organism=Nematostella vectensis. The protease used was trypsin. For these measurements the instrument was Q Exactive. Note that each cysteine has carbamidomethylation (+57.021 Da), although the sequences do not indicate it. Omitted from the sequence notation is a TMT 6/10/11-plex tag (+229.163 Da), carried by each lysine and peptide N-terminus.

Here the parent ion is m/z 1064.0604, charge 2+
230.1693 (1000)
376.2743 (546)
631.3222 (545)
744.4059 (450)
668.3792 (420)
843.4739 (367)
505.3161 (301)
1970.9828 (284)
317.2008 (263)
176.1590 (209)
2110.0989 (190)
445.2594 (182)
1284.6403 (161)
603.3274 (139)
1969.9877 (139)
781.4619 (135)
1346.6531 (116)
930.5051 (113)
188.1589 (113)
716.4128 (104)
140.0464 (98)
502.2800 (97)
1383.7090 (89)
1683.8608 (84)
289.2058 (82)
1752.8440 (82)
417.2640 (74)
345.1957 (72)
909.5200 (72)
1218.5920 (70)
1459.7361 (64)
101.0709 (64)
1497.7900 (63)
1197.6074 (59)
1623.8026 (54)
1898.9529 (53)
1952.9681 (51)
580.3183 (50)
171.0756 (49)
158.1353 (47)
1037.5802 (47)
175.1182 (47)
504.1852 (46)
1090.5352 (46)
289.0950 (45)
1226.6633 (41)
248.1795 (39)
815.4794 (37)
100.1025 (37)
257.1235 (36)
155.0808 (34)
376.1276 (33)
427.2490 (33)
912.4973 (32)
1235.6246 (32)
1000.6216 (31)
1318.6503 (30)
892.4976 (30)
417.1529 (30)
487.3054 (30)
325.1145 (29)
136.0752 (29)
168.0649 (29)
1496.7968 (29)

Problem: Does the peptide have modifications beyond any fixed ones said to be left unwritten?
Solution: None to report.

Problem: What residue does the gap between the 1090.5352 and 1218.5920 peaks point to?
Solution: gap=128.0568; residue=glutamine (Q); residue mass=128.0586

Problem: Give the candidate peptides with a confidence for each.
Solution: SQGEIVSCQQIYEK
ID confidence: 0.99

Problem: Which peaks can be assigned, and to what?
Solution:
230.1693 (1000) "whole tag"
376.2743 (546) "y1"
631.3222 (545) "b4"
744.4059 (450) "b5"
668.3792 (420) "y3"
843.4739 (367) "b6"
505.3161 (301) "y2"
1970.9828 (284) "unassigned"
317.2008 (263) "b1"
176.1590 (209) "unassigned"
2110.0989 (190) "unassigned"
445.2594 (182) "b2"
1284.6403 (161) "y8"
603.3274 (139) "a4"
1969.9877 (139) "unassigned"
781.4619 (135) "y4"
1346.6531 (116) "b10"
930.5051 (113) "b7"
188.1589 (113) "unassigned"
716.4128 (104) "a5"
140.0464 (98) "unassigned"
502.2800 (97) "b3"
1383.7090 (89) "y9"
1683.8608 (84) "unassigned"
289.2058 (82) "a1"
1752.8440 (82) "unassigned"
417.2640 (74) "a2"
345.1957 (72) "unassigned"
909.5200 (72) "y5"
1218.5920 (70) "b9"
1459.7361 (64) "b11"
101.0709 (64) "Q immonium"
1497.7900 (63) "unassigned"
1197.6074 (59) "y7"
1623.8026 (54) "unassigned"
1898.9529 (53) "unassigned"
1952.9681 (51) "unassigned"
580.3183 (50) "unassigned"
171.0756 (49) "unassigned"
158.1353 (47) "unassigned"
1037.5802 (47) "y6"
175.1182 (47) "unassigned"
504.1852 (46) "internal SCQQ"
1090.5352 (46) "b8"
289.0950 (45) "internal CQ"
1226.6633 (41) "unassigned"
248.1795 (39) "unassigned"
815.4794 (37) "a6"
100.1025 (37) "unassigned"
257.1235 (36) "internal QQ"
155.0808 (34) "unassigned"
376.1276 (33) "internal SCQ"
427.2490 (33) "b2-H2O"
912.4973 (32) "b7-H2O"
1235.6246 (32) "unassigned"
1000.6216 (31) "unassigned"
1318.6503 (30) "a10"
892.4976 (30) "y5-NH3"
417.1529 (30) "internal CQQ"
487.3054 (30) "y2-H2O"
325.1145 (29) "unassigned"
136.0752 (29) "Y immonium"
168.0649 (29) "unassigned"
1496.7968 (29) "y10"